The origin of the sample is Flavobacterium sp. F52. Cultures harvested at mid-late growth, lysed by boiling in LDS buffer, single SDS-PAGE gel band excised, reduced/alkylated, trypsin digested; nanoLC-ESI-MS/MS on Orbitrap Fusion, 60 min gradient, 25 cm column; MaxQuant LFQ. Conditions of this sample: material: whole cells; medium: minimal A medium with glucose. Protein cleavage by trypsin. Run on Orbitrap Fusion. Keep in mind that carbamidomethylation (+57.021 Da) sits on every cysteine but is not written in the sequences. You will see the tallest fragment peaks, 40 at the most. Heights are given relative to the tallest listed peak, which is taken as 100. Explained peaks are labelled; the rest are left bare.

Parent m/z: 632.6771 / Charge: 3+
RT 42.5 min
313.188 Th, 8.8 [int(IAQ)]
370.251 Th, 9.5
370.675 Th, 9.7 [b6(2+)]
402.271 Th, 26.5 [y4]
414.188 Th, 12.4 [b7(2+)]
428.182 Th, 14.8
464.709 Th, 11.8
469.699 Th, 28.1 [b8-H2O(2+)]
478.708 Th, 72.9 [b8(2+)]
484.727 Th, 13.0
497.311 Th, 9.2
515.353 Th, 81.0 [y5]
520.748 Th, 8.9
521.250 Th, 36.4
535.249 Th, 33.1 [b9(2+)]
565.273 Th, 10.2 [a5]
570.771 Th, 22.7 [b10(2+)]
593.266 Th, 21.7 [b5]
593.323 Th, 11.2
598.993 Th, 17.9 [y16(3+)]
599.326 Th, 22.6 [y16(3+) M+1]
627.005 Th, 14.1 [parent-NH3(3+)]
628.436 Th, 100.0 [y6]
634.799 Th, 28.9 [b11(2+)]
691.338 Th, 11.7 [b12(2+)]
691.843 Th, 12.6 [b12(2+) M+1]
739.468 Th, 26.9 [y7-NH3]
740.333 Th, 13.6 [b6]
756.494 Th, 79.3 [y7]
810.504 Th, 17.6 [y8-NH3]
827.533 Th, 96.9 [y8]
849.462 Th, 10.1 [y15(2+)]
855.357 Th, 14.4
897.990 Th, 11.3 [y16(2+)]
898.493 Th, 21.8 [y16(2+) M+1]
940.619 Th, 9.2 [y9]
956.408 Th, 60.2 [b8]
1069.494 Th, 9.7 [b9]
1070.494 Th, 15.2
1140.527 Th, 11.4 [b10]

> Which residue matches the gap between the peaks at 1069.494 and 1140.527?
The match is alanine (A): gap 71.033, residue mass 71.037.

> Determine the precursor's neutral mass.
1895.009 Da, calculated as (m/z − 1.00728) × 3.

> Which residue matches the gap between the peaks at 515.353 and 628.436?
The gap comes to 113.083. The residue that fits is leucine or isoleucine (L/I), residue mass 113.084.

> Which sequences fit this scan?
TPEQHFSEIAQIIALAK
Confidence: 99%